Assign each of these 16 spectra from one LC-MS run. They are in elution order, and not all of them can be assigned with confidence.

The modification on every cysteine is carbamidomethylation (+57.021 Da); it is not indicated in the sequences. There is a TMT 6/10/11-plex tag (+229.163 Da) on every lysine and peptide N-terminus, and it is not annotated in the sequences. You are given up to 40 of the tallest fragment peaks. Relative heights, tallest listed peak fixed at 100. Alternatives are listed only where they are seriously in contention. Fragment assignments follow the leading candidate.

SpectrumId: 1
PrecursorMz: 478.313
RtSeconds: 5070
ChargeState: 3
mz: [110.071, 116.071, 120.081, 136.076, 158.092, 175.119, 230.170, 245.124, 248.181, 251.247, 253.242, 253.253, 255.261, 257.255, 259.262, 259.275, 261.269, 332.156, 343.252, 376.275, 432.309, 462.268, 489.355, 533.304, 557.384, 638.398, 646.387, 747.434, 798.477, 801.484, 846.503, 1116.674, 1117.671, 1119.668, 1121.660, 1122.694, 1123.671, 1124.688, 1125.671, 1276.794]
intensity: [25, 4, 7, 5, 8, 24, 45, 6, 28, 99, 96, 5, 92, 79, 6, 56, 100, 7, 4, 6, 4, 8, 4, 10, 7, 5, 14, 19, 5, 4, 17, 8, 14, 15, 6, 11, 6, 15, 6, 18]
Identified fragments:
y1-NH3	158.092
y1	175.119
intact tag	230.170
y2-NH3	245.124
y3-NH3	332.156
y4	462.268
y5	533.304
y6	646.387
y7	747.434
y8	846.503
Interpretation: KVTLALSSR - 0.90
Bonds covered: 6 of 8
Protein match: Coiled-coil domain-containing protein 40 (MGAL_10B003440, A0A8B6EYH3)
Protein's organism: Mytilus galloprovincialis
Measured neutral mass: 1431.917 Da
Order not fixed by the main ion series: L6-S8

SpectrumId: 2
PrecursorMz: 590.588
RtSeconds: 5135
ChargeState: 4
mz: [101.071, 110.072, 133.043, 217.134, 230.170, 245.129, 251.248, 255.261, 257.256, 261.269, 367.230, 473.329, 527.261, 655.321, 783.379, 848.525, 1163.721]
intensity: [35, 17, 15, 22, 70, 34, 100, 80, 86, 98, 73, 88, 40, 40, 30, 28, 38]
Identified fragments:
imm(Q)	101.071
imm(H)	110.072
imm(C(cam))	133.043
intact tag	230.170
b1	367.230
y2	473.329
b2	527.261
b3	655.321
b4	783.379
internal PFVFK	848.525
Interpretation: HCQQQQPFVFKPK - 0.90
Bonds covered: 5 of 12
Measured neutral mass: 2358.323 Da
Order not fixed by the main ion series: Q5-K11, P12-K13

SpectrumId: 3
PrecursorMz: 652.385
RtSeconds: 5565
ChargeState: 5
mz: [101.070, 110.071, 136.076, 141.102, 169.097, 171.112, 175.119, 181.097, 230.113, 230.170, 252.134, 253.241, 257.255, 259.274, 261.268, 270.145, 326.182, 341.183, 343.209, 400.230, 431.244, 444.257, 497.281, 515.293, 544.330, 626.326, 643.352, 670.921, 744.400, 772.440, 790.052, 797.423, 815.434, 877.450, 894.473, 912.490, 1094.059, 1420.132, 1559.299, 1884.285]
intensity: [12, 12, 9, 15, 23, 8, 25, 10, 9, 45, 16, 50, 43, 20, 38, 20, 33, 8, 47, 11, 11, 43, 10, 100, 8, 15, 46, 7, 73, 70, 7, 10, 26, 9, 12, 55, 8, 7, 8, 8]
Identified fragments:
imm(Q)	101.070
imm(H)	110.071
internal PA-CO	141.102
internal PA	169.097
y1	175.119
internal TQ	230.113
intact tag	230.170
internal PTA-H2O	252.134
internal PTA	270.145
y3-NH3	326.182
internal PTAA	341.183
y3	343.209
b2	431.244
y4	444.257
y5-H2O	497.281
y5	515.293
b3	544.330
y6-NH3	626.326
y6	643.352
y7	744.400
b5	772.440
y8-H2O	797.423
y8	815.434
y9-H2O	894.473
y9	912.490
Interpretation: SNILDKPIHKPTAAATPATQATPAR - 0.90
Bonds covered: 11 of 24
Protein match: Coronin-1B/1C/6 (MGAL_10B050757, A0A8B6EMU2)
Protein's organism: Mytilus galloprovincialis
Measured neutral mass: 3256.889 Da
Order not fixed by the main ion series: S1-N2, L4-D5, K6-T16, P23-A24

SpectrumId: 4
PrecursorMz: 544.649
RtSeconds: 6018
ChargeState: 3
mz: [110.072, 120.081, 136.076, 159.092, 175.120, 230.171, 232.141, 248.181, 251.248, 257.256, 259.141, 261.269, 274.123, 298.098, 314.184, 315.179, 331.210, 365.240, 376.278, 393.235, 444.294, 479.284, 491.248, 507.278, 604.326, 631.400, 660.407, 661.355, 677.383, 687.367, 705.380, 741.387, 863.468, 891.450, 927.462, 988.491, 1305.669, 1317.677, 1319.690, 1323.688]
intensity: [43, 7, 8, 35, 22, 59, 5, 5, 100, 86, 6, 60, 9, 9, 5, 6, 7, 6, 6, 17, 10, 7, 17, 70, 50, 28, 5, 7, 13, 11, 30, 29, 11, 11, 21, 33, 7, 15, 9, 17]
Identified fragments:
imm(F)	120.081
imm(Y)	136.076
y1	175.120
intact tag	230.171
y2-NH3	259.141
y7	891.450
y8	988.491
Interpretation: GKPFYFGTTR - 0.90
Bonds covered: 3 of 9
Protein match: WSC domain-containing protein (MGAL_10B035930, A0A8B6FL04)
Protein's organism: Mytilus galloprovincialis
Measured neutral mass: 1630.925 Da
Order not fixed by the main ion series: G1-K2, F4-T9
Another precursor seems to contribute: YNPTWHCIVGR [z=3] - y2 232.141, y3 331.210, y4 444.294, b2 507.278, b3 604.326, b4 705.380, y6 741.387, y7 927.462

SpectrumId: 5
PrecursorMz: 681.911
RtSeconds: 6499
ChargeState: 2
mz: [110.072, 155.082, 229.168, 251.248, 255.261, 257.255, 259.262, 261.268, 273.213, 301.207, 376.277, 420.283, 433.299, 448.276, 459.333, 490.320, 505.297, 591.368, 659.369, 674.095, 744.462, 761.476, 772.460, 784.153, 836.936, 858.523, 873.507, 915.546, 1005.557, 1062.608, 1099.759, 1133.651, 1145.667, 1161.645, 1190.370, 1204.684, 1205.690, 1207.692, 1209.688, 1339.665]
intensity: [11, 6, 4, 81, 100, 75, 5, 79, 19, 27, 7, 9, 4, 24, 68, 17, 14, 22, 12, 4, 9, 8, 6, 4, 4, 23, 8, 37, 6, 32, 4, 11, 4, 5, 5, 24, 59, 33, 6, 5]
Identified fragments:
a1	273.213
b1	301.207
y1	376.277
a2	420.283
y2	433.299
b2	448.276
y3	490.320
b3	505.297
y4	591.368
b5	659.369
a6	744.462
y6	761.476
b6	772.460
y7	858.523
b7	873.507
y8	915.546
y9	1062.608
Interpretation: AFGPGLTGGK - 0.99
Bonds covered: 9 of 9
Protein match: Calponin-homology (CH) domain-containing protein (MGAL_10B092334B, A0A8B6CEG0)
Protein's organism: Mytilus galloprovincialis
Measured neutral mass: 1361.807 Da
Order not fixed by the main ion series: none

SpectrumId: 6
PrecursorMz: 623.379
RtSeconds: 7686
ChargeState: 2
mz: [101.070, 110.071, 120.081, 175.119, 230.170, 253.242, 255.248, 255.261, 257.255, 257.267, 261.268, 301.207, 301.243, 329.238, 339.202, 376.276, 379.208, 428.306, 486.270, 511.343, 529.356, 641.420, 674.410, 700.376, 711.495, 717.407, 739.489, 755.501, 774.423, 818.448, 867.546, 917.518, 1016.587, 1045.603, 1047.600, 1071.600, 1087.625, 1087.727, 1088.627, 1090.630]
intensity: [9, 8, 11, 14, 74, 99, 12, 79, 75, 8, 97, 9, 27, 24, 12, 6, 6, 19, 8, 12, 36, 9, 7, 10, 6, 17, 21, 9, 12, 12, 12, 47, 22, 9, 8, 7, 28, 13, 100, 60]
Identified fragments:
imm(Q)	101.070
imm(F)	120.081
y1	175.119
intact tag	230.170
a1	301.243
b1	329.238
internal PLQ	339.202
y3	379.208
b2	428.306
internal PLQF	486.270
b3-H2O	511.343
b3	529.356
y6-NH3	700.376
a5	711.495
y6	717.407
b5	739.489
y7	818.448
b6	867.546
y8	917.518
Interpretation: VVTPLQFGR - 0.99
Bonds covered: 6 of 8
Protein match: Uncharacterized protein (MGAL_10B048345, A0A8B6EE40)
Protein's organism: Mytilus galloprovincialis
Measured neutral mass: 1244.743 Da
Order not fixed by the main ion series: P4-L5, F7-G8

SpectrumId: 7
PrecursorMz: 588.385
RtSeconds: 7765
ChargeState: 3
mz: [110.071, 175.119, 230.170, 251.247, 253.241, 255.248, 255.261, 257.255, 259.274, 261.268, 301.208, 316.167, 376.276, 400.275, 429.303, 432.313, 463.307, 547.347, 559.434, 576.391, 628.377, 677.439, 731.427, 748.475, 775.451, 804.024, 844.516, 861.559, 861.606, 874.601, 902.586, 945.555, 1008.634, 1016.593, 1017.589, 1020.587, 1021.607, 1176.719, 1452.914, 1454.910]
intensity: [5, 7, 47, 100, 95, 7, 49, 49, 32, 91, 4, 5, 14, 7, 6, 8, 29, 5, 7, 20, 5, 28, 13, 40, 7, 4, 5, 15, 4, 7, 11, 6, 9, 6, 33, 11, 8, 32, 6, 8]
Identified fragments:
intact tag	230.170
internal PAF	316.167
y1	376.276
y2	463.307
a1	559.434
y3	576.391
y4	677.439
y5	748.475
y6	861.559
b4	902.586
y7	1008.634
y9	1176.719
Interpretation: KPAFLATLSK - 0.99
Bonds covered: 8 of 9
Measured neutral mass: 1762.133 Da
Order not fixed by the main ion series: P2-A3

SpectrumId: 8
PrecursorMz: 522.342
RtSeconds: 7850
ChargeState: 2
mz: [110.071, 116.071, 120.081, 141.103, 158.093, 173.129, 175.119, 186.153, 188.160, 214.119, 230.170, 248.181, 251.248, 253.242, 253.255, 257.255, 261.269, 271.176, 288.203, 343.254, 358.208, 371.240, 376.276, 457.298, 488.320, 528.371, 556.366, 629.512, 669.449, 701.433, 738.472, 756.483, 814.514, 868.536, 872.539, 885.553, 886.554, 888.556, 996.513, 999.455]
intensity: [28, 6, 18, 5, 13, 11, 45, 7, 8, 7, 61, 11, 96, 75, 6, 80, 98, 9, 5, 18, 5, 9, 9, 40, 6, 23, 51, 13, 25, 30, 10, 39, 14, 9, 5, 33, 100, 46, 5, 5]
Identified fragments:
y1-NH3	158.093
y1	175.119
intact tag	230.170
y2-NH3	271.176
y2	288.203
b1	343.254
y3-NH3	358.208
b2	457.298
y4	488.320
a3	528.371
b3	556.366
b4	669.449
y6	701.433
b5-H2O	738.472
b5	756.483
Interpretation: LNVLSLR - 0.99
Bonds covered: 6 of 6
Protein match: Protein scribble (MGAL_10B085492, A0A8B6F0T3)
Protein's organism: Mytilus galloprovincialis
Measured neutral mass: 1042.669 Da
Order not fixed by the main ion series: none

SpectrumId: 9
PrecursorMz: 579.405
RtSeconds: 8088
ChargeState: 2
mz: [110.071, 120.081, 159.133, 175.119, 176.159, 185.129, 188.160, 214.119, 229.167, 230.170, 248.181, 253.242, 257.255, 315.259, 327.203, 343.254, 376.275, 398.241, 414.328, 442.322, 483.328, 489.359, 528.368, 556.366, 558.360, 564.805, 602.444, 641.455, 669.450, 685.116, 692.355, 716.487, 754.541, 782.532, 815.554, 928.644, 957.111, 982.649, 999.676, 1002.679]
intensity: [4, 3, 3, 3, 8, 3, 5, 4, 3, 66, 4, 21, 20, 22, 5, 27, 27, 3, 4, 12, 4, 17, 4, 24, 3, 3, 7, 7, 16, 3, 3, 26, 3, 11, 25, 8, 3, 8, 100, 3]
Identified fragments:
intact tag	230.170
a1	315.259
internal VGIG	327.203
b1	343.254
y1	376.275
a2	414.328
b2	442.322
y2	489.359
y3-H2O	528.368
y4-H2O	641.455
b5	669.450
y5	716.487
a6	754.541
b6	782.532
y6	815.554
Interpretation: IVGIGLK - 0.50; or IVGGILK - 0.25
These differ by one swap of neighbours.
Measured neutral mass: 1156.795 Da

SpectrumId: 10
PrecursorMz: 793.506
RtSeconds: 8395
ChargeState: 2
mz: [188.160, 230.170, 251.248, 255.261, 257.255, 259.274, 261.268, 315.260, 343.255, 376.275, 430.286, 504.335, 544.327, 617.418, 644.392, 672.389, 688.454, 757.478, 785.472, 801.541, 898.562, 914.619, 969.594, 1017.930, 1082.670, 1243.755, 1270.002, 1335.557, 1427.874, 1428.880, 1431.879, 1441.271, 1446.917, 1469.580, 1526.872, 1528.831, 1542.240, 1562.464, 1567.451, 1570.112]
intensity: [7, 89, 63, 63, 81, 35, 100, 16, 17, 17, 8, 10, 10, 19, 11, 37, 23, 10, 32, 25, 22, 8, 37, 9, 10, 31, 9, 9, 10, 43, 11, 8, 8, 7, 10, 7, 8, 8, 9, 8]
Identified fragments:
intact tag	230.170
a1	315.260
b1	343.255
y1	376.275
b2	430.286
y2	504.335
b3	544.327
y3	617.418
a4	644.392
b4	672.389
y4	688.454
a5	757.478
b5	785.472
y5	801.541
b6	898.562
y6	914.619
b7	969.594
b8	1082.670
y9	1243.755
Interpretation: ISNQILALQK - 0.99
Bonds covered: 9 of 9
Protein match: Collagen, type VI, alpha (MGAL_10B022863, A0A8B6H779)
Protein's organism: Mytilus galloprovincialis
Measured neutral mass: 1584.997 Da
Order not fixed by the main ion series: none

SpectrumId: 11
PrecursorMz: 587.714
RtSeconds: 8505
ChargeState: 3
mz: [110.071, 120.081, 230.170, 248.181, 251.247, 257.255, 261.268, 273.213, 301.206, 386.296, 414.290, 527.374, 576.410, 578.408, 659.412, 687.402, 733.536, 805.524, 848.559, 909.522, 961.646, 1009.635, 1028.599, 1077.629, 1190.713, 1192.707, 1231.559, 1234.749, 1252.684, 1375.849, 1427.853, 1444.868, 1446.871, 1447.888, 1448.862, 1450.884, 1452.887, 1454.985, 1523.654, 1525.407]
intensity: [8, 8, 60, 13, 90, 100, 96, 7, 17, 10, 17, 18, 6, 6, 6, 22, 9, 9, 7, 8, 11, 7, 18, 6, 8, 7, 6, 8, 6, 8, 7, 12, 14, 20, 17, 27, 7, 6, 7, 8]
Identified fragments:
intact tag	230.170
a1	273.213
b1	301.206
a2	386.296
b2	414.290
b3	527.374
a4	659.412
b4	687.402
y2	733.536
y3	848.559
y4	961.646
b7	1028.599
y6	1234.749
Interpretation: ALLCIIDKK - 0.99
Bonds covered: 7 of 8
Protein match: Peptide chain release factor subunit 3 (MGAL_10B041254, A0A8B6GPZ6)
Protein's organism: Mytilus galloprovincialis
Measured neutral mass: 1760.120 Da
Order not fixed by the main ion series: none

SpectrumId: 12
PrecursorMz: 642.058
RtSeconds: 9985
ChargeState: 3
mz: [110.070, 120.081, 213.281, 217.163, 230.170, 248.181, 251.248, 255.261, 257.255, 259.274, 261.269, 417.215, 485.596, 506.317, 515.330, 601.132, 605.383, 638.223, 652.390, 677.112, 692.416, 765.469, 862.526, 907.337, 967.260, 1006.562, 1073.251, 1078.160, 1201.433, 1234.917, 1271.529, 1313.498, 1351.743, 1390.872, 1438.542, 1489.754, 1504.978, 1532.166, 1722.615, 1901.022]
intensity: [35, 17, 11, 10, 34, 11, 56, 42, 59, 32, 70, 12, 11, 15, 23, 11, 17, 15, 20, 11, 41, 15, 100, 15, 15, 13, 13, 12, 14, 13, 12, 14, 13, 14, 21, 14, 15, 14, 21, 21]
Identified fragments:
imm(H)	110.070
intact tag	230.170
b2	506.317
y5	515.330
b3	605.383
y6	652.390
b4	692.416
y7	765.469
b6	862.526
Interpretation: YLVSIGVTPLHVLGAR - 0.90
Bonds covered: 7 of 15
Protein match: Ankyrin repeat domain-containing protein 42 (MGAL_10B060146, A0A8B6BDE4)
Protein's organism: Mytilus galloprovincialis
Measured neutral mass: 1923.152 Da
Order not fixed by the main ion series: Y1-L2, I5-G6, V7-P9, V12-R16

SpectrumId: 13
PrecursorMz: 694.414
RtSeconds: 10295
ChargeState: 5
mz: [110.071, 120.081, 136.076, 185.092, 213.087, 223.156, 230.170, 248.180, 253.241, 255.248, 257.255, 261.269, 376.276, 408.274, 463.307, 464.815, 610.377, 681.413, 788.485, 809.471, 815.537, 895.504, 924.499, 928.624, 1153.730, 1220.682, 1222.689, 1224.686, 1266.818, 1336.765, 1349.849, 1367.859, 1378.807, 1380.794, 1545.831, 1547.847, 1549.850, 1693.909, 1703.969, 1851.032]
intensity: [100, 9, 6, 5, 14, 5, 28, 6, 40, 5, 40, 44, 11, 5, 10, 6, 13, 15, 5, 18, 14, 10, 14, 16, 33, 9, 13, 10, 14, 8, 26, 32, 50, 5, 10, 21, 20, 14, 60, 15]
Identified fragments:
imm(H)	110.071
imm(F)	120.081
internal PD-CO	185.092
internal PD	213.087
intact tag	230.170
y1	376.276
b3^2	408.274
y2	463.307
b4^2	464.815
y3	610.377
y4	681.413
y5	809.471
b3	815.537
internal PDIPKD	895.504
y6	924.499
b4	928.624
b6	1153.730
b7	1266.818
b8-H2O	1349.849
b8	1367.859
y8	1378.807
y11	1703.969
y12	1851.032
Interpretation: IKDLPQLTHLFPDIPKDQAFSK - 0.99
Bonds covered: 14 of 21
Protein match: Signal transducer and activator of transcription 5B (MGAL_10B093535, A0A8B6BH13)
Protein's organism: Mytilus galloprovincialis
Measured neutral mass: 3467.034 Da
Order not fixed by the main ion series: I1-D3, P5-Q6, H9-L10, P12-I14, P15-K16

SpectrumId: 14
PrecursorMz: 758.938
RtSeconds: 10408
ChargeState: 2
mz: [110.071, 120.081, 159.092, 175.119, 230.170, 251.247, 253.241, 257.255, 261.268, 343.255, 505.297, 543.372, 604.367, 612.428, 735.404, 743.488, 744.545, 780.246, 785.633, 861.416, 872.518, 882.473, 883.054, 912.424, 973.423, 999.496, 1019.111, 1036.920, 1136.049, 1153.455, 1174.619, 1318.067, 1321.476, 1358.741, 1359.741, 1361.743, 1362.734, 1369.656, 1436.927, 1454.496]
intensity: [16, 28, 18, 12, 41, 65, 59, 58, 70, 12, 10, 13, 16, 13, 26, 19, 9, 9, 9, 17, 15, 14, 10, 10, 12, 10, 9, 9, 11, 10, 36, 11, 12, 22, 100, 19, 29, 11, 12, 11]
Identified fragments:
imm(W)	159.092
y1	175.119
intact tag	230.170
b1	343.255
b3	543.372
b5	743.488
y7	861.416
b6	872.518
y10	1174.619
Interpretation: LSLLSEWQGVR - 0.99
Bonds covered: 6 of 10
Protein match: Uncharacterized protein (MGAL_10B028229, A0A8B6HCM0)
Protein's organism: Mytilus galloprovincialis
Measured neutral mass: 1515.861 Da
Order not fixed by the main ion series: S2-L3, W7-V10

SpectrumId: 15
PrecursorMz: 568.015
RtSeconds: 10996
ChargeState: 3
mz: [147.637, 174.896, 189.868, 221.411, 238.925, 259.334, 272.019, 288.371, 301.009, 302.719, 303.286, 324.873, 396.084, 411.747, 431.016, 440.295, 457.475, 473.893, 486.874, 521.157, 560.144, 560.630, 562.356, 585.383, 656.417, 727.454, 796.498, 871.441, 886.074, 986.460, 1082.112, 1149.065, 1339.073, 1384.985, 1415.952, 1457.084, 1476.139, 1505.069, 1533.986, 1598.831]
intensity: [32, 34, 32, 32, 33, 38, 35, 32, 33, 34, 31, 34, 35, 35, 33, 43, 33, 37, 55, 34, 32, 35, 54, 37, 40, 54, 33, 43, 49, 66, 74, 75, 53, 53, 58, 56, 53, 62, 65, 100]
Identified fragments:
y2	562.356
b3	585.383
b4	656.417
b5	727.454
Interpretation: ELLAAATGAIWK - 0.90
Bonds covered: 4 of 11
Measured neutral mass: 1701.023 Da
Order not fixed by the main ion series: E1-L3, A6-I10, W11-K12

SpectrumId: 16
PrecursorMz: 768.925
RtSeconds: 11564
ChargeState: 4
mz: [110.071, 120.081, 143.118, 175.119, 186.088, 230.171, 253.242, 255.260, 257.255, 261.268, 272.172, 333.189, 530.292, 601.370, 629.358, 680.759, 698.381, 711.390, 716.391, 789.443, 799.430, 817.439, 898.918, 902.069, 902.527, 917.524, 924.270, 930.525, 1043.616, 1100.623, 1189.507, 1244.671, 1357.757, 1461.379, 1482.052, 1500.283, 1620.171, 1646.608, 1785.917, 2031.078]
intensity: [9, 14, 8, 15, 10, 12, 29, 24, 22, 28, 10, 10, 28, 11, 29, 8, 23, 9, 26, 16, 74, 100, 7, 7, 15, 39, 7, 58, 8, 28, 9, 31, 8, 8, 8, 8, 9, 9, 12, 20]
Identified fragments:
imm(F)	120.081
y1	175.119
internal GQ	186.088
intact tag	230.171
y3	333.189
b3	530.292
a4	601.370
b4	629.358
b5-H2O	698.381
b5	716.391
a6	789.443
b6-H2O	799.430
b6	817.439
a7	902.527
y8	917.524
b7	930.525
b8	1043.616
b9	1100.623
y11-NH3	1244.671
y12-NH3	1357.757
y17-NH3	1785.917
Interpretation: GWGVSTIIGVAGGGQEISTRPFQLVTGR - 0.90
Bonds covered: 10 of 27
Measured neutral mass: 3071.671 Da
Order not fixed by the main ion series: G1-G3, V10-R20, P21-V25, T26-G27

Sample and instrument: The sample was prepared from Mytilus galloprovincialis. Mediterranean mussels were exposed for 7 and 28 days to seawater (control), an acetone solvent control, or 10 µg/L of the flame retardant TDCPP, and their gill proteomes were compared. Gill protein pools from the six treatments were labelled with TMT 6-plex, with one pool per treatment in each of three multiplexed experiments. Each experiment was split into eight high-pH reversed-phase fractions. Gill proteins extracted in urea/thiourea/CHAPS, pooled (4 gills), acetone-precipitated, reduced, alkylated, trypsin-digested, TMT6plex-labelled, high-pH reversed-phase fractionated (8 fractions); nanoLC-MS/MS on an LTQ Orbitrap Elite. Sample details: run type: fraction series; material: gills; mixed conditions: control, solvent control (acetone) and TDCPP 10 µg/L at 7 and 28 days; extract: high pH reversed-phase peptide fraction; fraction: fraction 8. Protein cleavage by trypsin. Recorded on LTQ Orbitrap Elite.